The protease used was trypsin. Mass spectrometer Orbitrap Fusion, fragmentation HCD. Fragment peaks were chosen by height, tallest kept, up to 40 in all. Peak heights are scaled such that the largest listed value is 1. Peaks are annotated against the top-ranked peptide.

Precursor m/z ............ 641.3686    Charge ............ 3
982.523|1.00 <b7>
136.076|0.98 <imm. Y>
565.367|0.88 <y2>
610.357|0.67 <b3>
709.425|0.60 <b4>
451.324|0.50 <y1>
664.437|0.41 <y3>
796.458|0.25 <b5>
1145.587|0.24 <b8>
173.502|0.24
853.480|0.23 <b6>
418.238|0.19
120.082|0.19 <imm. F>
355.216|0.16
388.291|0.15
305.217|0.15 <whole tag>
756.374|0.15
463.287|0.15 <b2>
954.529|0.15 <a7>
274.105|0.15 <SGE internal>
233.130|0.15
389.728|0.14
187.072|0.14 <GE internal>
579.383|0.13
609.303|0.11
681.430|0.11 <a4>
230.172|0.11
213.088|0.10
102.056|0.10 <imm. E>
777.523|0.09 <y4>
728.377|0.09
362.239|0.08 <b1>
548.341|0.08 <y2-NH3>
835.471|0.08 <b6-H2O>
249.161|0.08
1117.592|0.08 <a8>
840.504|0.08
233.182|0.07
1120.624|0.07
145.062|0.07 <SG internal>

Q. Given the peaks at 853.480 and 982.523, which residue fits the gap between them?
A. They sit 129.043 apart, and that matches glutamate (E) (residue mass 129.043).

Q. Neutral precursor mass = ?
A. A neutral mass of 1921.084 Da follows from (m/z − 1.00728) × 3.

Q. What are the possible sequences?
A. [+304.2071]-GTFVSGEYLVNK[+304.2071] [high, 99%]

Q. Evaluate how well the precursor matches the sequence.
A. Taking 641.3675 as the calculated m/z, the error equals +1.7 ppm.